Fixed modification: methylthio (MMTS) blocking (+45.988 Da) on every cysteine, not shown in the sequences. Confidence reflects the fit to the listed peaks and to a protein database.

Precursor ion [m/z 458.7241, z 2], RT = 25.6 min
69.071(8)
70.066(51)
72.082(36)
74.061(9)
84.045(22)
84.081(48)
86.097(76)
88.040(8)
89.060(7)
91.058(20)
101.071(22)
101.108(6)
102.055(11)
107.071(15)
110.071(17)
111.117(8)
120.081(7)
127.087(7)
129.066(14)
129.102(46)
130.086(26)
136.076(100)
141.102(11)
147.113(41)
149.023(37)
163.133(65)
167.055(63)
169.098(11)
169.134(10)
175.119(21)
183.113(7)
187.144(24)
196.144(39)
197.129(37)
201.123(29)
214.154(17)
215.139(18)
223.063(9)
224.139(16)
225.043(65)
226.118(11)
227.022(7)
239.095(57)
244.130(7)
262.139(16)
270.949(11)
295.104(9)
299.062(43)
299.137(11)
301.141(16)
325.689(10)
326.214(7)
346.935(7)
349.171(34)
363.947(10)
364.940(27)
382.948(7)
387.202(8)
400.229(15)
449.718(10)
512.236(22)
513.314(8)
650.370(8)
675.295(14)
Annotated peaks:
136.076  immonium Y
86.097  immonium L/I
84.081  immonium K-NH3
129.102  y1-H2O
147.113  y1
349.171  y3
130.086  y1-NH3
101.071  a1
84.045  immonium Q-NH3
512.236  y4
214.154  a2
224.139  b2-H2O
262.139  y2
675.295  y5
449.718  prec-H2O++
387.202  b3-H2O
88.040  immonium D
244.130  y2-H2O
101.108  immonium K
Possible peptides: {"QIYYSDK": "99%"}
Modified residues: none
Theoretical neutral mass: 915.4338 Da
Precursor error: -0.2 ppm
Bond coverage: 5 of 6
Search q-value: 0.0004
Observed mass: 915.434 Da
Order taken from the database: Q1-I2

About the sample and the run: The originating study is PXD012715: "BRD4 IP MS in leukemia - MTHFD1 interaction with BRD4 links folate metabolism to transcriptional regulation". The sample material stems from Homo sapiens. Recorded for this sample: material: nuclear extract of leukemia cells; extract: BRD4 immunopurification, on-bead digest. The protein sample was treated with trypsin for digestion. Note that the data were acquired on Q Exactive with HCD fragmentation.